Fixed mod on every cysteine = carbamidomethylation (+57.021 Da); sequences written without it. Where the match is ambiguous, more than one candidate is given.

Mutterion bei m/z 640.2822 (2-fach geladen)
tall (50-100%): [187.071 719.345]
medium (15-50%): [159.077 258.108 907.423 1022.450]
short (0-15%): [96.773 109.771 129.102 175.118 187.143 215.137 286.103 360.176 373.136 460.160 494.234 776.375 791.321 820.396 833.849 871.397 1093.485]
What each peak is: 159.077 a2 | 175.118 y1 | 187.071 b2 | 258.108 b3 | 360.176 y6(2+) | 373.136 b4 | 494.234 y4 | 719.345 y6 | 820.396 y7 | 907.423 y8 | 1022.450 y9 | 1093.485 y10
Best match: DAADSTPQFGDR
Conf.: 99%
Other candidates: none found
Modified residues: none; Monoisotopic mass: 1278.5477 Da; Precursor mass error: +1.7 ppm; Intensity explained: 81%; Bond coverage: 7 of 11; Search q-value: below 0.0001; Protein match: Delta-aminolevulinic acid dehydratase (BATR1942_11835, A0ABN3ZBG2); Residues: 206-217; Neutral mass: 1278.550 Da; Order not shown by the fragments: D1-A2, P7-Q8, F9-D11

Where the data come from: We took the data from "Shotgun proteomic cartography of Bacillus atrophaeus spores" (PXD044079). The sample was sourced from Bacillus atrophaeus ATCC 9372. Sample conditions: strain: ATCC 9372; material: spores; extract: SDS-PAGE single band, trypsin digest. Digestion protease: trypsin. Instrument for these spectra: Q Exactive HF.